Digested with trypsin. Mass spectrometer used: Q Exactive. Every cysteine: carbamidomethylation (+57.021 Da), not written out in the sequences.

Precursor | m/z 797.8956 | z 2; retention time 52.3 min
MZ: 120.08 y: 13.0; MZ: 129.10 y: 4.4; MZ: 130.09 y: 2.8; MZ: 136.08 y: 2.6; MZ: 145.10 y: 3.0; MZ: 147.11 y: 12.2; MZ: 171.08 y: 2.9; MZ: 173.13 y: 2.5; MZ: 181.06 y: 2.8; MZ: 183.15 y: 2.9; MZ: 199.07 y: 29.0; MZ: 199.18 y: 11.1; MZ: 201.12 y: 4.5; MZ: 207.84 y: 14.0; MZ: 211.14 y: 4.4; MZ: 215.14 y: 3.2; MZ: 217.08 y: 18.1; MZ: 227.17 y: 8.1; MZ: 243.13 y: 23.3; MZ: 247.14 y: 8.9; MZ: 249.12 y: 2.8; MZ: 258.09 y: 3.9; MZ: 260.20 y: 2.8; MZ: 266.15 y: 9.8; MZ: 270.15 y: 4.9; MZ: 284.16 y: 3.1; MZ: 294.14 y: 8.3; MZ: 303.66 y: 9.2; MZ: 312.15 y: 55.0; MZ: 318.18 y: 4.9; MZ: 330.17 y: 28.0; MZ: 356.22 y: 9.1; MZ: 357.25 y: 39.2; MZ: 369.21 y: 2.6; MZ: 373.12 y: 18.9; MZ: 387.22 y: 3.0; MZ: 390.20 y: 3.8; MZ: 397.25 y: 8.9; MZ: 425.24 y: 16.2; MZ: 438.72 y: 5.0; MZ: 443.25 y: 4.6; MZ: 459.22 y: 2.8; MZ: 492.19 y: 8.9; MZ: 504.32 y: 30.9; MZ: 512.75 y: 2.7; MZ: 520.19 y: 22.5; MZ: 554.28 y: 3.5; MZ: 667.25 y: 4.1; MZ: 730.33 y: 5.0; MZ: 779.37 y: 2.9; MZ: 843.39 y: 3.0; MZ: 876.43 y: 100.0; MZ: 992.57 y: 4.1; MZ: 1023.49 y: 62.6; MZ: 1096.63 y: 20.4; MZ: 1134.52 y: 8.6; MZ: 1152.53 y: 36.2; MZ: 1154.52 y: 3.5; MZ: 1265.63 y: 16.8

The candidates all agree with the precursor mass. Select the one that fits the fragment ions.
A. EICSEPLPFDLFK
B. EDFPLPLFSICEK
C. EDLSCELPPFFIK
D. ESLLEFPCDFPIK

D, i.e. ESLLEFPCDFPIK. The counts of b and y ions that match are 2 for A, 1 for B, 2 for C and 13 for D.

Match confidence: confident, 99%
Peak identities:
876.43  y_7+
1023.49  y_8+
312.15  b_3-H2O+
357.25  y_3+
1152.53  y_9+
504.32  y_4+
199.07  b_2-H2O+
330.17  b_3+
243.13  internal-LE
520.19  internal-FPCD
373.12  internal-PCD
217.08  b_2+
1265.63  y_10+
425.24  b_4-H2O+
120.08  immonium F
147.11  y_1+
199.18  internal-LL-CO
356.22  internal-LLE
1134.52  y_9-H2O+
227.17  internal-LL
730.33  internal-PCDFPI
438.72  y_7++
443.25  b_4+
201.12  internal-SL
129.10  y_1-H2O+
211.14  internal-PI
258.09  internal-PC
390.20  internal-LEF
554.28  b_5-H2O+
215.14  internal-LE-CO
779.37  y_6+
183.15  internal-PI-CO
130.09  y_1-NH3+
260.20  y_2+
173.13  internal-SL-CO